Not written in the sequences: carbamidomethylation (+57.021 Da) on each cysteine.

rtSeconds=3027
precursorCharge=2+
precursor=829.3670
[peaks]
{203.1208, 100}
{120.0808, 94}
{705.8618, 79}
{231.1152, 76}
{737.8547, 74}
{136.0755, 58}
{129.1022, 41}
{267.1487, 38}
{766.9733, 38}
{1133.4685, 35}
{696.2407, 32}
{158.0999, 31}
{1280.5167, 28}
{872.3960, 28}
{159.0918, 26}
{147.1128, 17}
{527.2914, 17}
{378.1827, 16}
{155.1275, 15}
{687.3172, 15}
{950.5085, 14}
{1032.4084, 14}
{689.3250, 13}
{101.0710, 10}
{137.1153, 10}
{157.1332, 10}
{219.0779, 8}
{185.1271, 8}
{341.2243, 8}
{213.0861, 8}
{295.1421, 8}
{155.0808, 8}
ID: MVFFTCNACGESVK(+8.01)
Confidence: confident, 99%
Molecular formula: C64[13C]6H108N16[15N]2O22S3; Precursor error: +0.3 ppm; Share of listed intensity explained: 47%; From protein: Cell growth-regulating nucleolar protein (LYAR, Q9NX58); Taxon: Homo sapiens; Observed mass: 1656.719 Da
What each peak is: 120.0808 = imm(F) | 137.1153 = y(1)-H2O+ | 155.1275 = y(1)+ | 203.1208 = a(2)+ | 231.1152 = b(2)+ | 267.1487 = internal-FF-CO | 295.1421 = internal-FF | 341.2243 = y(3)+ | 378.1827 = b(3)+ | 527.2914 = y(5)+ | 687.3172 = y(6)+ | 872.3960 = y(8)+ | 1133.4685 = y(10)+

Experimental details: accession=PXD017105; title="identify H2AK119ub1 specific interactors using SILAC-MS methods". The sample was obtained from Homo sapiens. The sample: strain: HEK293T; material: nuclear extract pull-down; extract: mononucleosome pull-down, in-gel digest; bait: H2AK119ub1 mononucleosome and unmodified H2A mononucleosome mixed. Protease: trypsin. Fragmentation was carried out by HCD, with Q Exactive as the instrument.